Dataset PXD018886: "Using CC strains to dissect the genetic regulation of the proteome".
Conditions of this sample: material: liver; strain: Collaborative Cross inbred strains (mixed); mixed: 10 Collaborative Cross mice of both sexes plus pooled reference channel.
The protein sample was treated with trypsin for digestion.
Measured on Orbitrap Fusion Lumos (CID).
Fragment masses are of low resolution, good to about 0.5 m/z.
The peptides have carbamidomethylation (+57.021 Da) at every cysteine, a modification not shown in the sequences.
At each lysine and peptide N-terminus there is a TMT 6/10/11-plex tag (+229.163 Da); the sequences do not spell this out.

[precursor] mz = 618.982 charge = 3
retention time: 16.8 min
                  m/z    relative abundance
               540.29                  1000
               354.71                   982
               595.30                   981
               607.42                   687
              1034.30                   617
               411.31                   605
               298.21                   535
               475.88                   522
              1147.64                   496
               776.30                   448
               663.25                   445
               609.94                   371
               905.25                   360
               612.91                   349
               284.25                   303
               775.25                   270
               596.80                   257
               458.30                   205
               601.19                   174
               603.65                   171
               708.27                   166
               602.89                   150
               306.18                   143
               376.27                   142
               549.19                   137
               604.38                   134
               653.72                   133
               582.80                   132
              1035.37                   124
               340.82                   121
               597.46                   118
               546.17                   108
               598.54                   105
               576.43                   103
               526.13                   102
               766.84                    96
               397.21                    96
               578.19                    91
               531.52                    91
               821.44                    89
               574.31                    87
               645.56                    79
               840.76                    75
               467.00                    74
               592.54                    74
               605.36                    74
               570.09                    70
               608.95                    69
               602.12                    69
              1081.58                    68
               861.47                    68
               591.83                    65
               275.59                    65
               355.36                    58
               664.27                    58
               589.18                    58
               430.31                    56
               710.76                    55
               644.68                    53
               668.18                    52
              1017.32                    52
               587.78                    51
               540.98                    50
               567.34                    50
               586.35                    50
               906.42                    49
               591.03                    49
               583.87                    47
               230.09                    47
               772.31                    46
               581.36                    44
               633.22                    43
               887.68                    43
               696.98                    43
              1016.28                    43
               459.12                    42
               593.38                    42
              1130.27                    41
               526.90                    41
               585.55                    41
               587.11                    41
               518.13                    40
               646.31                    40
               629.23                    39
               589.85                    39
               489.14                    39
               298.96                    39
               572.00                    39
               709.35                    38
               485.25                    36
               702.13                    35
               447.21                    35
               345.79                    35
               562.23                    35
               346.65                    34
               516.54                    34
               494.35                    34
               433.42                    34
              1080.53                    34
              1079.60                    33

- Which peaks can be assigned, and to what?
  {"306.18": "y2 +MR", "549.19": "y4 +NE", "663.25": "y5 +N", "776.30": "y6 +I", "905.25": "y7 +E", "1034.30": "y8 +E", "1147.64": "y9 +I", "574.31": "y9++", "458.30": "b2 +NN", "595.30": "b3 +H", "298.21": "b3++", "708.27": "b4 +L", "354.71": "b4++", "821.44": "b5 +I", "411.31": "b5++", "475.88": "b6++ +E", "1079.60": "b7 +E", "540.29": "b7++", "596.80": "b8++ +I", "653.72": "b9++ +N", "775.25": "b11++ +NE", "578.19": "b3-NH3", "531.52": "b7-H2O++", "430.31": "a2", "567.34": "a3", "766.84": "b11-NH3++ or b11-H2O++", "612.91": "precursor-H2O+++", "459.12": "b2 isotope", "664.27": "y5 isotope", "709.35": "b4 isotope", "906.42": "y7 isotope", "1035.37": "y8 isotope"}

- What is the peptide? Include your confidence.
  NNHLIEEINNEMR (99%)

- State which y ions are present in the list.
  y2, y4, y5, y6, y7, y8 and y9.

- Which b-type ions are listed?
  b2, b3, b4, b5, b6, b7, b8, b9 and b11.

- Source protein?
  Protein mono-ADP-ribosyltransferase PARP14 (Parp14, Q2EMV9), residues 336 to 348.